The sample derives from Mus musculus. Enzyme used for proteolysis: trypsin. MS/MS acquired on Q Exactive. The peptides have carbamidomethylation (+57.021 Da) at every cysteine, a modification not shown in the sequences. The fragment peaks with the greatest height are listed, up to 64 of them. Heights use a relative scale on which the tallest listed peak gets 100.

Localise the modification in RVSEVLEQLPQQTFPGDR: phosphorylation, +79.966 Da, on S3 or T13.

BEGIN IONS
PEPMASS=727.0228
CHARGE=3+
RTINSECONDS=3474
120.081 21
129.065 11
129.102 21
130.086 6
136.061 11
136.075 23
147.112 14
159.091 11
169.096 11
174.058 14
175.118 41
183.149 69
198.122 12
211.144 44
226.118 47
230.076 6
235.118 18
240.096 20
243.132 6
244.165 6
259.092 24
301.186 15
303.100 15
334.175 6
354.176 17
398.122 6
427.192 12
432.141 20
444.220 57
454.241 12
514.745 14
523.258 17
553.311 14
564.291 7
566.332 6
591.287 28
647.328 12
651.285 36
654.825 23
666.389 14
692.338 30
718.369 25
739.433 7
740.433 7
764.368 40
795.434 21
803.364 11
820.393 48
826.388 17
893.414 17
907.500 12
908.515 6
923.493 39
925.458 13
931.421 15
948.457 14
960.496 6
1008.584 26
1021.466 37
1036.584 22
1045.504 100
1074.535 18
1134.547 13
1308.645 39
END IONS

It sits on S3: RVS[+79.9663]EVLEQLPQQTFPGDR. S3 fits b6 at 764.368, y7 at 820.393 and y9 at 1045.504; the alternative, T13, fails to.

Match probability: 99%
Peak labels: 120.08 -> b2-17^2, 175.12 -> y1, 183.15 -> internal LP-28, 198.12 -> internal PQ-28, 211.14 -> internal LP, 226.12 -> internal PQ, 243.13 -> internal LE, 354.18 -> internal PQQ, 427.19 -> y4-17, 444.22 -> y4, 454.24 -> b4-98, 514.75 -> y9-17^2, 523.26 -> y9^2, 553.31 -> b5-98, 591.29 -> y5, 651.29 -> b5, 666.39 -> b6-98, 692.34 -> y6, 764.37 -> b6, 795.43 -> b7-98, 803.36 -> y7-17, 820.39 -> y7, 893.41 -> b7, 923.49 -> b8-98, 931.42 -> y8-17, 948.46 -> y8, 1021.47 -> b8, 1036.58 -> b9-98, 1045.50 -> y9, 1134.55 -> b9